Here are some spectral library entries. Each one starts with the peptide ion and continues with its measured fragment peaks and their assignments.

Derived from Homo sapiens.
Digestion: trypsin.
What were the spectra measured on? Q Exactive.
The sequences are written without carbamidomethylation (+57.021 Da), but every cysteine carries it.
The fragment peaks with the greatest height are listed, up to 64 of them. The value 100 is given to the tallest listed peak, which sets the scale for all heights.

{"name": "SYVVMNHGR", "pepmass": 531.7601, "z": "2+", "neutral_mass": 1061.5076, "ions": [[129.102, 2], [130.086, 2], [136.076, 2, "immonium Y"], [147.113, 2], [175.119, 3, "y1"], [223.108, 19, "a2"], [232.142, 1, "y2"], [241.080, 1], [251.103, 17, "b2"], [258.145, 1], [262.139, 1], [272.127, 1], [276.157, 2], [304.064, 3], [307.644, 2, "y5++"], [325.694, 1], [335.138, 2], [350.171, 6, "b3"], [357.182, 2, "y6++"], [416.226, 2], [431.237, 2], [483.242, 14, "y4"], [494.775, 6], [502.252, 13], [614.285, 59, "y5"], [713.352, 100, "y6"], [746.359, 24], [812.422, 75, "y7"]]}
Match confidence: 0.99